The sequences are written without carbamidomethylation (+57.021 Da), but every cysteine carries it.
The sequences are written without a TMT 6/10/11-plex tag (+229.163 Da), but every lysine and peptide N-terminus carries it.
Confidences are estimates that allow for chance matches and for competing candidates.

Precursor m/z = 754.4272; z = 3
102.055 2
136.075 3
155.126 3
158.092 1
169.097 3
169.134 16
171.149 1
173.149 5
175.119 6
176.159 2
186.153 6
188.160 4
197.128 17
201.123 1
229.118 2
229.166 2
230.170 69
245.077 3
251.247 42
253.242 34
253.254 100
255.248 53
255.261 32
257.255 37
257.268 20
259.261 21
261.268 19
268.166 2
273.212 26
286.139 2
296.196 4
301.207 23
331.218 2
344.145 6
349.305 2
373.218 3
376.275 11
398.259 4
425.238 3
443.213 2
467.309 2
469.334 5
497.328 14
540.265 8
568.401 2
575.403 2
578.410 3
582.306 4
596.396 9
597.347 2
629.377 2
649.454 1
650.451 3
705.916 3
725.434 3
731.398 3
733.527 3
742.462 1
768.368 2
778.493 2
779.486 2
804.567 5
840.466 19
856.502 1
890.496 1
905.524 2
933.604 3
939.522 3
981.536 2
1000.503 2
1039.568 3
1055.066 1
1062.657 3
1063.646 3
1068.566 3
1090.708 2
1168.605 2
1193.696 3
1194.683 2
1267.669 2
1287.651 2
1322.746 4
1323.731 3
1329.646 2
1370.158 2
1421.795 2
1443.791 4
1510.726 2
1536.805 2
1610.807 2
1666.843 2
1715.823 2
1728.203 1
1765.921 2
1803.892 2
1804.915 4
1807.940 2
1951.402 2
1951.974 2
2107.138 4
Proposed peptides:
* APVVEDVEMEQ(deam)AKK (0.99)
Matched intensity: 29%
Cleavages seen: 13 of 13
Neutral mass: 2260.260 Da
Peaks accounted for: y1 = 376.275 | y2 = 733.527 | y3 = 804.567 | y4 = 933.604 | y4++ = 467.309 | y5 = 1062.657 | y6 = 1193.696 | y6++ = 597.347 | y7 = 1322.746 | y8 = 1421.795 | y9 = 1536.805 | b1 = 301.207 | b2 = 398.259 | b3 = 497.328 | b4 = 596.396 | b5 = 725.434 | b6 = 840.466 | b7 = 939.522 | b8 = 1068.566 | b12-H2O = 1510.726 | a1 = 273.212 | a3 = 469.334 | a4 = 568.401 | imm. E = 102.055 | tag ion = 230.170

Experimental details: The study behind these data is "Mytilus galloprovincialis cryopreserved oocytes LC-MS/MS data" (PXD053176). The sample was obtained from Mytilus galloprovincialis. Conditions of this sample: material: oocytes; multiplexed conditions: seawater control, DMSO 1.5 M, ethylene glycol 1.5 M, each cryoprotectant with flash freezing or monitored slow freezing; fraction: 3. Digestion of the proteins employed trypsin. Instrument used: LTQ Orbitrap Elite.